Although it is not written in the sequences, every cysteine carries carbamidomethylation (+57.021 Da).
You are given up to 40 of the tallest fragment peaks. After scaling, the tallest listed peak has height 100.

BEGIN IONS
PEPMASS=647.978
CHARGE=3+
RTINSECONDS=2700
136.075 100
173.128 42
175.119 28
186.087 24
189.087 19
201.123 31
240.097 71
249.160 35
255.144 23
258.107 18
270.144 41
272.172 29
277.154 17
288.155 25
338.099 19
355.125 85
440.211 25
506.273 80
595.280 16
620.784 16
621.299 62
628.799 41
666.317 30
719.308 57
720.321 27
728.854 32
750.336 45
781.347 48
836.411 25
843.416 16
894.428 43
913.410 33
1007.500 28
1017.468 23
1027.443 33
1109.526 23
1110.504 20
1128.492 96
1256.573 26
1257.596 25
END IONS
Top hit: EQDISIKTNYEDYAPR
ID confidence: 99%
Mods: none
Calculated mass: 1940.9116 Da
Matched intensity: 59%
Bond coverage: 11 of 15
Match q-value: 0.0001
From protein: Multicopper oxidase (ASPBRDRAFT_197903, A0A1L9UEW8)
Protein positions: 126-141
Neutral mass: 1940.912 Da
Order taken from the database: E1-Q2, D3-I4, S5-I6, Y13-A14
Annotation: y1 +R = 175.119, y2 +P = 272.172, y4 +YA = 506.273, y5 +D = 621.299, y6 +E = 750.336, y7 +Y = 913.410, y8 +N = 1027.443, y9 +T = 1128.492, y10 +K = 1256.573, y10^2 = 628.799, y12^2 +SI = 728.854, b2 +EQ = 258.107, y2-NH3 = 255.144, b2-H2O = 240.097, b3-H2O = 355.125, int(IS-CO) = 173.128, int(IS) = 201.123, Imm-Y = 136.075

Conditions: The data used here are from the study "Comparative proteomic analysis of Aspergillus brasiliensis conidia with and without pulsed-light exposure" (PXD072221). The sample material stems from Aspergillus brasiliensis CBS 101740. Experimental condition: strain: CBS 101740; material: conidia; treatment: untreated control; dose: 0 J/cm2. The proteins were cleaved with trypsin. The data come from Q Exactive HF.